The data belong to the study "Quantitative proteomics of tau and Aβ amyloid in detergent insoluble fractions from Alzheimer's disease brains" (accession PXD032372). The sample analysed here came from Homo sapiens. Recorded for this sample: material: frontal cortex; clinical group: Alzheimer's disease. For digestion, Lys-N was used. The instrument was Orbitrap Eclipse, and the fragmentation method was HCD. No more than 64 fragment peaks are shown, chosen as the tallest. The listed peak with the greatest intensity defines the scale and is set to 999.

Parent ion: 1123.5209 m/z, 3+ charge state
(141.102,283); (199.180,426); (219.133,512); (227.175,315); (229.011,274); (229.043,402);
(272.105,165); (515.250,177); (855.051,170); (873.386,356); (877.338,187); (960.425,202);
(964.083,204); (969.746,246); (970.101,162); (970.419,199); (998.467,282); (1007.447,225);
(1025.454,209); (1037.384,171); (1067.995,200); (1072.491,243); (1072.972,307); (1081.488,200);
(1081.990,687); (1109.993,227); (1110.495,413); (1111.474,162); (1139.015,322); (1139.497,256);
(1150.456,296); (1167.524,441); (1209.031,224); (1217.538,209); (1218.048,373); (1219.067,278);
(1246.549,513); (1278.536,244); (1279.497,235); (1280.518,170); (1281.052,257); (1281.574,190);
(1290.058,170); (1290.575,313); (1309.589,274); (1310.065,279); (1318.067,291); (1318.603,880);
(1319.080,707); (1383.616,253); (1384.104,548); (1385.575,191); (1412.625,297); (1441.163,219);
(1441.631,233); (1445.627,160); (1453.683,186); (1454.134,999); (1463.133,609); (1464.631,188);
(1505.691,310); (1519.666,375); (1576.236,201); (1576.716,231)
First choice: [Carbamidomethyl]-KEAESC[Carbamidomethyl]DC[Carbamidomethyl]LQGFQLTHSLGGGTGSGMGTLLIS
Confidence: 20%
Other contenders: K[Carbamidomethyl]EAESC[Carbamidomethyl]DC[Carbamidomethyl]LQGFQLTHSLGGGTGSGMGTLLIS 5%
The fragments leave the site open.
Neutral mass: 3367.541 Da
Peak labels for the first candidate: {"219.133": "y2", "515.250": "b4", "877.338": "b7", "1037.384": "b8", "1150.456": "b9", "1081.488": "b18++", "1109.993": "b19++", "1217.538": "b22++", "1318.067": "b25++", "1383.616": "b26++", "1072.491": "b18-H2O++", "1072.972": "b18-NH3++", "1209.031": "b22-NH3++", "1281.052": "b24-NH3++", "1309.589": "b25-NH3++", "1454.134": "b28-NH3++", "1110.495": "b19++ 13C", "1218.048": "b22++ 13C"}